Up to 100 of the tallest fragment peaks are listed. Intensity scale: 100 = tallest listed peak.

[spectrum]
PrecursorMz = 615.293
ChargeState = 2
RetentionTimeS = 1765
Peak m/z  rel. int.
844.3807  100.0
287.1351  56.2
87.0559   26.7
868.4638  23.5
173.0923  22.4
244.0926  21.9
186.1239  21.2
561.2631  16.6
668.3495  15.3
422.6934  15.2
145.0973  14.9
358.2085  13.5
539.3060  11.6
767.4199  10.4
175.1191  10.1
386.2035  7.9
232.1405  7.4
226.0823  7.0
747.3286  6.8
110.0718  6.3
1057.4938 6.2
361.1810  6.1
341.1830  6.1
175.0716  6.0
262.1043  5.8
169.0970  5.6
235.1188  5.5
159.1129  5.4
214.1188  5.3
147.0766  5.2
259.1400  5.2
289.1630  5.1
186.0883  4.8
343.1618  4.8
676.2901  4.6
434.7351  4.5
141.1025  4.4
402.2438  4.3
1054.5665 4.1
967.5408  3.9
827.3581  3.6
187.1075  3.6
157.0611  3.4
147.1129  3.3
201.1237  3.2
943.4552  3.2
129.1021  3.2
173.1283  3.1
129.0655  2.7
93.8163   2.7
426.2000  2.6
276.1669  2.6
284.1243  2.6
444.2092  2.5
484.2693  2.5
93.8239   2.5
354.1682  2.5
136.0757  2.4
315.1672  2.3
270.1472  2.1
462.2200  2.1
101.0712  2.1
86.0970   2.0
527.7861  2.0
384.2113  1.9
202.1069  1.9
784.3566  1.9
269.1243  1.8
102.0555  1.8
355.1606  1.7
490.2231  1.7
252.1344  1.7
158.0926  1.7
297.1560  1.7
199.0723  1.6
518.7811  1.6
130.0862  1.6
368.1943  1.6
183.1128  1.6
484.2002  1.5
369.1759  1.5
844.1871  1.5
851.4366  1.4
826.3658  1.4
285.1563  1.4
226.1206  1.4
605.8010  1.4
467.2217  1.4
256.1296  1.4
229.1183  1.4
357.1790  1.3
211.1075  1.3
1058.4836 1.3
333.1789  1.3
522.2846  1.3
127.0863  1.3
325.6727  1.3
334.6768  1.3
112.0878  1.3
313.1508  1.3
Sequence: TANVPADAEEGR (secure)
Modified residues: none; Monoisotopic mass: 1228.5684 Da; Explained intensity: 61%; Bond coverage: 10 of 11; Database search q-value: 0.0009; Protein: Plasma membrane proteolipid 3 (CELE_T23B3.2, P91491); Location: 7-18; Precursor neutral mass: 1228.571 Da; Order taken from the database: T1-A2
Assigned peaks:
ion	m/z
Imm-N	87.0559
Imm-E	102.0555
Imm-R-NH3	112.0878
int. PA-CO	141.1025
a2	145.0973
y1-NH3	158.0926
int. PA	169.0970
b2	173.0923
y1	175.1191
int. AN	186.0883
int. NV-CO	186.1239
int. NV	214.1188
y2	232.1405
a3	259.1400
b3-H2O	269.1243
int. PAD	284.1243
int. ANV	285.1563
b3	287.1351
int. PADA	355.1606
a4	358.2085
y3	361.1810
b4-H2O	368.1943
b4-NH3	369.1759
b4	386.2035
y8++	422.6934
y4	490.2231
y5	561.2631
y6	676.2901
y7	747.3286
y8-H2O	826.3658
y8-NH3	827.3581
y8	844.3807
y9	943.4552
y10	1057.4938

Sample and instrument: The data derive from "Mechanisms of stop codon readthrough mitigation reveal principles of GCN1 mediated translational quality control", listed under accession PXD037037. Species listed for the study: Caenorhabditis elegans and Homo sapiens. Proteolytic enzyme: trypsin. The spectra come from Q Exactive HF, and fragmentation was by HCD.